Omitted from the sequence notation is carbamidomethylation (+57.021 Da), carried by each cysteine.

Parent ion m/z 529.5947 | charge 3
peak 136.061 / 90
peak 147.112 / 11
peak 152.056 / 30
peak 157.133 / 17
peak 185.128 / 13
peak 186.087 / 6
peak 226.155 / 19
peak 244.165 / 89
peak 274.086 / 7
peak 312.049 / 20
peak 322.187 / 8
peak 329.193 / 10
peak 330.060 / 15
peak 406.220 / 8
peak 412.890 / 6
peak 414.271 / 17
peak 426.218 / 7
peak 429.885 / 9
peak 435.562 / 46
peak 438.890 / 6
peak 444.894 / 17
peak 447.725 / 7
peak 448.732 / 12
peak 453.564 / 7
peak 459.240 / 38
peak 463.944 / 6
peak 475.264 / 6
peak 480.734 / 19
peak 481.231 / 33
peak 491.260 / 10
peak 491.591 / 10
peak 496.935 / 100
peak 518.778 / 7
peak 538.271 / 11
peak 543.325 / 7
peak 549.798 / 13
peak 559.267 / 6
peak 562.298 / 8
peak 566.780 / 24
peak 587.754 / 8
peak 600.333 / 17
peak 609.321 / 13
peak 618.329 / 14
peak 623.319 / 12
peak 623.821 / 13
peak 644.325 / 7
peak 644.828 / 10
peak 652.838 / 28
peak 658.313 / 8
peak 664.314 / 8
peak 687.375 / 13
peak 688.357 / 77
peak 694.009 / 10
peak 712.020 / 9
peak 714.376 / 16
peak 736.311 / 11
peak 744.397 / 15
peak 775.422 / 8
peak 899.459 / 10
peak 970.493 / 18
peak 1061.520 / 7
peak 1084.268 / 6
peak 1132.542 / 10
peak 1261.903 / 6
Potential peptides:
- IAS[Phospho]HKAGQNADGLPK (firm, 99%)
Formula: C64H108N21O24P; Theoretical neutral mass: 1585.7614 Da; Error: +0.6 ppm; Intensity explained: 49%; Precursor neutral mass: 1585.762 Da; Order taken from the database: I1-A2, G7-Q8, A10-D11, G12-L13
Peaks accounted for: 147.112 [y1], 244.165 [y2], 414.271 [y4], 600.333 [y6], 714.376 [y7], 899.459 [y9], 970.493 [y10], 549.798 [y11^2], 618.329 [y12^2], 185.128 [b2], 226.155 [y2-H2O], 609.321 [y12-H2O^2], 652.838 [y13-H3PO4^2], 688.357 [y14-H3PO4^2], 775.422 [b8-H3PO4], 538.271 [b11-H3PO4^2], 1132.542 [b12-H3PO4], 566.780 [b12-H3PO4^2], 623.319 [b13-H3PO4^2], 157.133 [a2], 496.935 [prec-H3PO4^3], 186.087 [int(GQ)], 623.821 [b13-H3PO4^2 M+1]

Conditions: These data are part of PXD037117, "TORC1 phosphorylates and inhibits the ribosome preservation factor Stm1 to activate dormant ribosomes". Organisms in this study: Saccharomyces cerevisiae and Homo sapiens. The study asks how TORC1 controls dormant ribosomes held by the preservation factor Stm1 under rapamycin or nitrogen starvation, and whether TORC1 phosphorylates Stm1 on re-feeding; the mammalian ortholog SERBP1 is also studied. Conditions of this sample: extract: phosphopeptides (Fe(III)-IMAC enrichment). Instrument used: Orbitrap Fusion Lumos.